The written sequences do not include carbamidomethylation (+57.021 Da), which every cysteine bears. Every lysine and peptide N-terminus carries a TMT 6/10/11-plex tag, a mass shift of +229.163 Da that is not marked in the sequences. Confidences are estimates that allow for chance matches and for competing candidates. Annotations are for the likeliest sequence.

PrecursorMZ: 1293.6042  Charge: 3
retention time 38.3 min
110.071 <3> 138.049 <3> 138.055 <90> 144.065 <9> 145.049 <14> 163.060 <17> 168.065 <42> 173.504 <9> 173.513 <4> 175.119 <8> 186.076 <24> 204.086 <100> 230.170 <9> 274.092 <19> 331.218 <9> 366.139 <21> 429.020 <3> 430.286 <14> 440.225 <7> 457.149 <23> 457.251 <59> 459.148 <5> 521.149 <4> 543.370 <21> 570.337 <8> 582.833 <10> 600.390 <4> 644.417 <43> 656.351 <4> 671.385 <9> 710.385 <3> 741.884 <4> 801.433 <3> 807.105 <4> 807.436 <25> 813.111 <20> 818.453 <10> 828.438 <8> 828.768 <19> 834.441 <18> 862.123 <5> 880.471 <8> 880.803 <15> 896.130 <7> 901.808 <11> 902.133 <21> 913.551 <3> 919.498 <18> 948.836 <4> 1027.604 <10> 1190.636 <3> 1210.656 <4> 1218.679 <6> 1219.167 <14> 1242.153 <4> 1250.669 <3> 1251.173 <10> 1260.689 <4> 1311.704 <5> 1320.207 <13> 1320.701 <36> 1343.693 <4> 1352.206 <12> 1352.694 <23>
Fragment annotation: 175.119 -> y1+ +R, 457.251 -> y4+ +PAN, 570.337 -> y5+ +I, 671.385 -> y6+ +T, 818.453 -> y7+ +F, 919.498 -> y8+ +T, 331.218 -> b1+ +T, 430.286 -> b2+ +V, 543.370 -> b3+ +L, 644.417 -> b4+ +T, 913.551 -> b7+ +PAT, 1027.604 -> b8+ +N, 582.833 -> b9++ +H, 1311.704 -> b10+ +M(ox), 656.351 -> b10++, 741.884 -> b12++ +GN, 440.225 -> y4-NH3+, 801.433 -> y7-NH3+, 138.055 -> ox HexNAc fragment, 144.065 -> ox HexNAc fragment, 168.065 -> ox HexNAc-2H2O, 186.076 -> ox HexNAc-H2O, 204.086 -> ox HexNAc, 366.139 -> ox HexHexNAc, 901.808 -> Y1+++, 1250.669 -> Y0++, 1352.206 -> Y1++, 110.071 -> imm. H, 230.170 -> intact tag, 1251.173 -> Y0++ M+1
Top candidate: TVLTPATNHM(ox)GNVTFTIPANR with an N-glycan of about 1378 Da, composition not settled (0.90)
Observed mass: 3877.791 Da

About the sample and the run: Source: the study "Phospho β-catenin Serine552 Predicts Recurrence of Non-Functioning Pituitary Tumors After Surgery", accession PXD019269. Taxon: Homo sapiens. Recorded for this sample: material: pituitary tumour tissue; clinical group: non-functioning pituitary tumour; extract: TiO2 phosphopeptide enrichment; tmt channels: non-invasive/non-recurrent (126), invasive (127, 129), recurrent (130); fraction: bRPLC fraction 11. The protease used was trypsin. Measured on LTQ Orbitrap (HCD).